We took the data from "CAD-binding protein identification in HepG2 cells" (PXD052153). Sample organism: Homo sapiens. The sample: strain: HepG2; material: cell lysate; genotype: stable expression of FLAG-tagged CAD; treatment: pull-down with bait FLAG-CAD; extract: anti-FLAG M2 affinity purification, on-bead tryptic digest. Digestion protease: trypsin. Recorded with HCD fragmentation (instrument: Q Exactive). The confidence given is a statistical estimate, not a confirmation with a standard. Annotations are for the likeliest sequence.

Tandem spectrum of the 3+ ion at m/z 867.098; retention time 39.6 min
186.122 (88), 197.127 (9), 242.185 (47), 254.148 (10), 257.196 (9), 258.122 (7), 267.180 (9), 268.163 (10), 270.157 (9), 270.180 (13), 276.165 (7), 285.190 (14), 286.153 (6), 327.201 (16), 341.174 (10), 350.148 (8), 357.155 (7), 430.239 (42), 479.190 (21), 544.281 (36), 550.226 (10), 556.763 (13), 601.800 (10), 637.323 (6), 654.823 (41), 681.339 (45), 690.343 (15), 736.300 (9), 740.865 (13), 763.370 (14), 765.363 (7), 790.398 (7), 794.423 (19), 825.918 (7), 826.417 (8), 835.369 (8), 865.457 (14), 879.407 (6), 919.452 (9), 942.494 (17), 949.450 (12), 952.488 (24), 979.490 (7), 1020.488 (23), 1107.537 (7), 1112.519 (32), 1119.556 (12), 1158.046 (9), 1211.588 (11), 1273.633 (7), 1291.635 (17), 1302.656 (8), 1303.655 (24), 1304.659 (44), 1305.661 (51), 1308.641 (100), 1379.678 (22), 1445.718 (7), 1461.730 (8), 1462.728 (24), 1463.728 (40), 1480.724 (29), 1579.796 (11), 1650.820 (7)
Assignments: y12+ at 1308.641 | b1+ at 186.122 | y6+ at 681.339 | y4+ at 430.239 | y12++ at 654.823 | y5+ at 544.281 | y10+ at 1112.519 | y14+ at 1480.724 | y9+ at 952.488 | b7+ at 1020.488 | y13+ at 1379.678 | internal WYE at 479.190 | y7+ at 794.423 | b10+ at 1291.635 | y13++ at 690.343 | y8+ at 865.457 | b5+ at 763.370 | b2+ at 285.190 | y14++ at 740.865 | y10++ at 556.763 | b8+ at 1119.556 | b6+ at 949.450 | y11+ at 1211.588 | y15+ at 1579.796 | b9-H2O++ at 601.800 | y6++ at 341.174 | internal YEWA at 550.226 | b2-NH3+ at 268.163 | internal PV at 197.127 | a2+ at 257.196 | y20++ at 1158.046 | b2-H2O+ at 267.180 | y16++ isotope at 826.417 | internal WY at 350.148 | y15++ at 790.398 | internal PVC(cam) at 357.155 | y16+ at 1650.820 | y16++ at 825.918 | internal WA at 258.122 | b10-H2O+ at 1273.633 | b10-H2O++ at 637.323 | internal VW at 286.153
Proposed peptide: (cam)-KVWYEWAVTAPVC(cam)SAIHNPTGR (likely); or K(cam)VWYEWAVTAPVC(cam)SAIHNPTGR (unlikely)
These differ only in where the modification sits.
Protein: Protein arginine N-methyltransferase 5 (PRMT5, O14744)
Position in protein: 610-631
Protein's organism: Homo sapiens